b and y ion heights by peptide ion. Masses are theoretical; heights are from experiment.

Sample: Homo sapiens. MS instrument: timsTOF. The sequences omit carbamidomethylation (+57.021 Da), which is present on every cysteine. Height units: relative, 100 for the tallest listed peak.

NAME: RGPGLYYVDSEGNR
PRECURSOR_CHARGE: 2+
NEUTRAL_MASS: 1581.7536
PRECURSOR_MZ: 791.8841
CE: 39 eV
      Mass     Height Annotation
================================
  346.1833         57         y3
  481.2881         26         b5
  562.2579         80         y5
  677.2849         36         y6
  807.4148         52         b7
  906.4832          7         b8
 1021.5101        100         b9
 1102.4800         47         y9
 1237.5848          6        b11
 1272.5854         35        y11
$$$$

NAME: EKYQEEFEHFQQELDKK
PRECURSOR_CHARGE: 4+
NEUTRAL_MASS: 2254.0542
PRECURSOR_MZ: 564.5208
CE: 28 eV
      Mass     Height Annotation
================================
  275.2078         42         y2
  390.2347         68         y3
  503.3188        100         y4
  518.2771         44       y8^2
  549.2667         97         b4
  586.8066         67       y9^2
  632.3614         49         y5
  651.3279         18      y10^2
  678.3093         77         b5
  684.2988         96      b10^2
  724.8621         98      y11^2
  748.3281         87      b11^2
  760.4199         85         y6
  789.3834         82      y12^2
  812.3574         68      b12^2
  888.4785         71         y7
  917.9340         43      y14^2
 1035.5470          8         y8
 1083.4629         36         b8
 1367.5902         49        b10
$$$$

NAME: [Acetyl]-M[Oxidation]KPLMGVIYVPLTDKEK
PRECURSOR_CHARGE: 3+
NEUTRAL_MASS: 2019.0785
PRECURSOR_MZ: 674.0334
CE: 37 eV
      Mass     Height Annotation
================================
  330.1664         31       b5^2
  404.2504         84         y3
  415.7346         63       y7^2
  464.7534         13       b8^2
  465.2687         65       y8^2
  519.2773         67         y4
  620.3250         62         y5
  652.8766         57      y11^2
  733.4091         13         y6
  803.4496          6      y14^2
  815.4154         39         b7
  830.4618        100         y7
  928.4995         56         b8
  929.5302         34         y8
 1091.5627         31         b9
 1092.5935          7         y9
$$$$

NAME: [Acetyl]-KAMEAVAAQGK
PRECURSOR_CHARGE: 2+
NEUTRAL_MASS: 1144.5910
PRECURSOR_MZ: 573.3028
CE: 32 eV
      Mass     Height Annotation
================================
  332.1928         40         y3
  403.2299         68         y4
  573.2701        100         b5
  573.3355         62         y6
  743.3756          6         b7
  814.4128         38         b8
  904.4557         56         y9
  975.4928         66        y10
$$$$

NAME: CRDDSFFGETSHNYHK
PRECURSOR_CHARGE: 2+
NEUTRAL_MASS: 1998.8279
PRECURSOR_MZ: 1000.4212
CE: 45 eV
      Mass     Height Annotation
================================
  284.1717        100         y2
  447.2350         24         y3
  547.1929         56         b4
  561.2780         55         y4
  698.3369         98         y5
  928.3618         98         b7
 1015.4592         61         y8
 1114.4258         10         b9
$$$$

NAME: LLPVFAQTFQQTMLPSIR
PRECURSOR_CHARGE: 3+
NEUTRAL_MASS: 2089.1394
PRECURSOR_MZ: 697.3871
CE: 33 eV
      Mass     Height Annotation
================================
  375.2350        100         y3
  472.2878         46         y4
  716.4124         76         y6
  769.4607         52         b7
  817.4600         12         y7
  945.5186         44         y8
 1073.5771         51         y9
 1273.6940         50        b11
$$$$

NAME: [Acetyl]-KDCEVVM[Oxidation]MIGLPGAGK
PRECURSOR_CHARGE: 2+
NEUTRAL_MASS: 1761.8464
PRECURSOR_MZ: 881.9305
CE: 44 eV
      Mass     Height Annotation
================================
  286.1397         71         b2
  332.1928         51         y4
  429.2456        100         y5
  542.3297         60         y6
  575.2130         72         b4
  599.3511         44         y7
  712.4352         59         y8
  843.4757         42         y9
 1164.5098          9         b9
 1188.6479         16        y12
 1334.6152         33        b11
$$$$

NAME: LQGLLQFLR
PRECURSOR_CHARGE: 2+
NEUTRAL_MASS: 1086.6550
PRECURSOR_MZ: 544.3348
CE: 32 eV
      Mass     Height Annotation
================================
  299.1714        100         b3
  412.2554          9         b4
  435.2714         44         y3
  563.3300         24         y4
  676.4141         49         y5
  846.5196         54         y7
  974.5782         58         y8
$$$$

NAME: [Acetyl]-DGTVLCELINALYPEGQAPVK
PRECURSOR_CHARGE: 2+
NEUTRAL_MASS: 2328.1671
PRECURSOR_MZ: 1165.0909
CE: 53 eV
      Mass     Height Annotation
================================
  343.2340         86         y3
  414.2711        100         y4
  599.3511         69         y6
  817.3397         39         b7
  825.4465         95         y8
  988.5098         46         y9
 1043.5078         54         b9
 1101.5939         45        y10
 1157.5507         44        b10
 1172.6310         50        y11
 1228.5878         69        b11
 1341.6719         23        b12
 1399.7579         31        y13
 1504.7352         17        b13
$$$$

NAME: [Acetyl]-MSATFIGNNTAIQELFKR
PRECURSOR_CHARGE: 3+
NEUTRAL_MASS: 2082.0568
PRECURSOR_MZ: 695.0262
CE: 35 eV
      Mass     Height Annotation
================================
  303.2139         25         y2
  410.7374        100       y6^2
  450.2823         43         y3
  553.3218         32       y9^2
  563.3664         83         y4
  692.4090         24         y5
  752.4175         36      y13^2
  820.4676         62         y6
  911.9941         86      y16^2
  933.5516         31         y7
 1004.5887         88         y8
 1105.6365         39         y9
$$$$

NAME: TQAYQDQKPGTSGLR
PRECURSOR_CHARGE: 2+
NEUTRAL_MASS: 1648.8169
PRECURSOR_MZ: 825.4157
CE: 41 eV
      Mass     Height Annotation
================================
  230.1135         17         b2
  301.1506         21         b3
  345.2245         27         y3
  432.2565         35         y4
  464.2140         28         b4
  590.3256         12         y6
  592.2726         35         b5
  687.3784        100         y7
  707.2995         20         b6
  815.4734         33         y8
  835.3581         29         b7
  943.5320          5         y9
  963.4531         19         b8
 1058.5590         19        y10
 1186.6174         26        y11
 1349.6808         16        y12
$$$$

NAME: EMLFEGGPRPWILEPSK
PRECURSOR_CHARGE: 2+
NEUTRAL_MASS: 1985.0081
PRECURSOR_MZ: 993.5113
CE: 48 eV
      Mass     Height Annotation
================================
  331.1976        100         y3
  374.1744         75         b3
  460.2402         93         y4
  573.3243         29         y5
  650.2854         59         b5
  861.3811         70         b8
  969.5404         76         y8
 1336.7372         74        y12
$$$$

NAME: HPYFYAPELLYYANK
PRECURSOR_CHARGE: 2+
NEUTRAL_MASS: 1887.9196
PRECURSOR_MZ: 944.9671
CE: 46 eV
      Mass     Height Annotation
================================
  235.1190         23         b2
  332.1928         34         y3
  398.1823         45         b3
  658.3195         56         y5
  708.3140        100         b5
  771.4036         64         y6
  779.3511          8         b6
  884.4876         89         y7
 1110.5830         56         y9
 1118.5305         34         b9
 1231.6146         18        b10
 1344.6835         21        y11
$$$$

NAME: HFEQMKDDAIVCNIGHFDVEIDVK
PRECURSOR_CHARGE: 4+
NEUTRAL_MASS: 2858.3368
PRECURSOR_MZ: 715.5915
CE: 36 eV
      Mass     Height Annotation
================================
  458.7027         62       b7^2
  474.2922         35         y4
  542.2358         38         b4
  608.2768         90      b10^2
  673.2762        100         b5
  794.8478         18      b13^2
  822.9061         61      y14^2
  879.4482         32      y15^2
  964.4986         34         y8
 1079.4777         49      b18^2
 1101.5575         38         y9
 1158.5790          5        y10
 1271.6631         35        y11
 1314.6147         41        b11
$$$$